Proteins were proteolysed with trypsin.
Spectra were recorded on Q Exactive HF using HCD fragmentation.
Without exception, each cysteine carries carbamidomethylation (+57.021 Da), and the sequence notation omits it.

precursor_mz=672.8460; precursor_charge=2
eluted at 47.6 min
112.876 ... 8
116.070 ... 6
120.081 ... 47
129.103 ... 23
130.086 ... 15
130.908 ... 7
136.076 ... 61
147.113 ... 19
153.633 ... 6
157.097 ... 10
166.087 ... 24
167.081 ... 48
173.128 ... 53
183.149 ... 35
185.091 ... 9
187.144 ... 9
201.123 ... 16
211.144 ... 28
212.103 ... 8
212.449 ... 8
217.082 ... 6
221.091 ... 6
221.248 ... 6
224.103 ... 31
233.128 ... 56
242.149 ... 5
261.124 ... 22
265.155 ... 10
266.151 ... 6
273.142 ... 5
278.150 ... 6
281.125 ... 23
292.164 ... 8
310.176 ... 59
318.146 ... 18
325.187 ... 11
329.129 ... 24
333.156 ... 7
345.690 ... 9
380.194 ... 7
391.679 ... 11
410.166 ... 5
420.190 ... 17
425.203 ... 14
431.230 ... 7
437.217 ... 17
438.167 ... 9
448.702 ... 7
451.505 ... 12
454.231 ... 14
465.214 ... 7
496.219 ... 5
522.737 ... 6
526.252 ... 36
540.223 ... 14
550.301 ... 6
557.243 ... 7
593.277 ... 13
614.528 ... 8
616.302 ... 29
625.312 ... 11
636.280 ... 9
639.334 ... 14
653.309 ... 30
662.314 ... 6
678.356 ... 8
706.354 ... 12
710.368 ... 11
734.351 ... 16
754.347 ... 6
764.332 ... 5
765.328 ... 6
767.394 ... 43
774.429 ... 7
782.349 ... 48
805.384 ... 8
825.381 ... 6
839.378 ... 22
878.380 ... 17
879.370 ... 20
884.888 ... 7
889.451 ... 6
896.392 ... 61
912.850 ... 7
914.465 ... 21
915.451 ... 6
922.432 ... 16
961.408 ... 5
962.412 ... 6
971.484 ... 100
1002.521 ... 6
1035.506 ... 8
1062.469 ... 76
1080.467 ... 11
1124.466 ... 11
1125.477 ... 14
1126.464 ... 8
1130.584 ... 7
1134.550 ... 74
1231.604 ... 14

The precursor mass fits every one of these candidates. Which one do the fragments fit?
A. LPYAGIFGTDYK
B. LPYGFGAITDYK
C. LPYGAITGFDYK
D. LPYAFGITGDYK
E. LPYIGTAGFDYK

(B)
Match counts for b and y ions: 10 for A, 16 for B, 11 for C, 9 for D and 9 for E.

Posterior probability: 99%
Identified fragments: imm F (120.081), y1-H2O+ (129.103), y1-NH3+ (130.086), imm Y (136.076), y1+ (147.113), a2+ (183.149), b2+ (211.144), GAI internal (242.149), y2-H2O+ (292.164), y2+ (310.176), PYG internal (318.146), GFGA internal (333.156), y3+ (425.203), b4+ (431.230), PYGF internal (465.214), y4+ (526.252), y11++ (616.302), y5+ (639.334), b7+ (706.354), y6+ (710.368), y7+ (767.394), y8+ (914.465), y9+ (971.484), b10+ (1035.506), y10+ (1134.550), y11+ (1231.604)